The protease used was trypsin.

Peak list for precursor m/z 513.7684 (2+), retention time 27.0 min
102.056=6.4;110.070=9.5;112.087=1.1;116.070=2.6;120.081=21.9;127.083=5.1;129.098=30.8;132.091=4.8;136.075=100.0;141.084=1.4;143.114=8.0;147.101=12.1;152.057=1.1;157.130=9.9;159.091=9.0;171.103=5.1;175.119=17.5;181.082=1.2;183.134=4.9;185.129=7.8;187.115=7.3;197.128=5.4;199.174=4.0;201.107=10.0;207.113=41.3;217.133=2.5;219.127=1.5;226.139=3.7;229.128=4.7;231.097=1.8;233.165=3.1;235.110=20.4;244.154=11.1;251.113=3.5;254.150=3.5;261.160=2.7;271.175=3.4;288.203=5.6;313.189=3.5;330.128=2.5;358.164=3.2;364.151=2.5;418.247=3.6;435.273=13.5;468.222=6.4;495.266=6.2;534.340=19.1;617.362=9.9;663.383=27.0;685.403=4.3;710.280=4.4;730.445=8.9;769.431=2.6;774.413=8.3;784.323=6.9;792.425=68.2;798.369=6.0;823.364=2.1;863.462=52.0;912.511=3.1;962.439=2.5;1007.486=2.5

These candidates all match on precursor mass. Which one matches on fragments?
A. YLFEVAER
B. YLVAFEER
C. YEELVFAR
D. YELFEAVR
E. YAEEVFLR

E

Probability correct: 99%
Ion assignments:
102.06 Imm-E
112.09 Imm-R-NH3
120.08 Imm-F
136.08 Imm-Y
175.12 y1
207.11 a2
233.17 internal FL-CO
235.11 b2
261.16 internal FL
271.18 y2-NH3
288.20 y2
330.13 internal AEE
364.15 b3
418.25 y3-NH3
435.27 y3
534.34 y4
663.38 y5
774.41 y6-H2O
792.43 y6
863.46 y7